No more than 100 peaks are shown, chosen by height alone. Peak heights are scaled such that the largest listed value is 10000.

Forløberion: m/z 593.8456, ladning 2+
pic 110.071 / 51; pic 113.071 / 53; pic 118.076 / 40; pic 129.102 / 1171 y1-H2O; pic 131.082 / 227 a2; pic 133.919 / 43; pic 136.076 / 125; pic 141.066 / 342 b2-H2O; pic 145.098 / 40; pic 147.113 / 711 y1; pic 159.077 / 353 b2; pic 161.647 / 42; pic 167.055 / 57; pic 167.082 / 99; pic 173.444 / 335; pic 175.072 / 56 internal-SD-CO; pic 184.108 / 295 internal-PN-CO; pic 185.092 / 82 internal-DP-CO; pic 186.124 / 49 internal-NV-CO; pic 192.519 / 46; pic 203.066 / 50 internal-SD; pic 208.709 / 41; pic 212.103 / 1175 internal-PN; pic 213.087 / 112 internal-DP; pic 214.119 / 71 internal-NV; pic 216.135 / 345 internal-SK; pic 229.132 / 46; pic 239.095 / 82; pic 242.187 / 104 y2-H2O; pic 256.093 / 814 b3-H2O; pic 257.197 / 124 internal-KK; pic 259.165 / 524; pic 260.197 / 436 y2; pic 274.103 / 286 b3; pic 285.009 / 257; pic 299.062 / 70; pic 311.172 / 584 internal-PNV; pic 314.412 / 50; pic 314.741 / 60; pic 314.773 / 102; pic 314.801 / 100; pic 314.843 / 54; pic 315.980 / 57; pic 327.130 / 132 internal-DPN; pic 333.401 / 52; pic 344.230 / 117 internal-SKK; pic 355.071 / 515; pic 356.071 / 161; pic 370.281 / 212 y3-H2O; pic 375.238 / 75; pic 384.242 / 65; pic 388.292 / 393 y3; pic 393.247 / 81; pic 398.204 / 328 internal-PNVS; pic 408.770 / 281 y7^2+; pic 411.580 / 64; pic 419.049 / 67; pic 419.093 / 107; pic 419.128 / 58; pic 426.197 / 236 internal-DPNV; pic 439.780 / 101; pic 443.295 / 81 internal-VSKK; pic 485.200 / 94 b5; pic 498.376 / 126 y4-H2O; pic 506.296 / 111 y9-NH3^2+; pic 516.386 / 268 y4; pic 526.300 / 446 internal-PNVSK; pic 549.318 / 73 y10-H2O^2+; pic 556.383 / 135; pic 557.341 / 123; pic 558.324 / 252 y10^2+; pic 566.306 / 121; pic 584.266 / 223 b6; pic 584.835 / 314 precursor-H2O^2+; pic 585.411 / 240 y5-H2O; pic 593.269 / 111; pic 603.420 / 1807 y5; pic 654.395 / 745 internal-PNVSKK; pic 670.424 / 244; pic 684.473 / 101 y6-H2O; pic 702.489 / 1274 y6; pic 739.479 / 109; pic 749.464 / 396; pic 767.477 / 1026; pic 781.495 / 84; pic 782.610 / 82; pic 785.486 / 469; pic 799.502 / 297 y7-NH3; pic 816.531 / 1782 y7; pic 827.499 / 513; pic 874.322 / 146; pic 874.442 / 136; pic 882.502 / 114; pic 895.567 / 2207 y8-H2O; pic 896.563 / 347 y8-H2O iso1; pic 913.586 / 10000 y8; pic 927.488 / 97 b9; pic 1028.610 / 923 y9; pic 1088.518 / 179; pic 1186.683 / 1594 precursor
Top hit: ASDPNVSKKLK, 0.99
Mods: none
Formula: C51H91N15O17
Calculated mass: 1185.6717 Da
Precursor mass error: +4.1 ppm
Intensity explained: 81%
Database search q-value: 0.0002
Protein match: FERM domain-containing protein 4A (FRMD4A, Q9P2Q2)
Observed mass: 1185.677 Da

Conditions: Source species: Homo sapiens. Keep in mind that nobody digested this sample with a protease before measuring it. Mass spectrometer used: Orbitrap Fusion.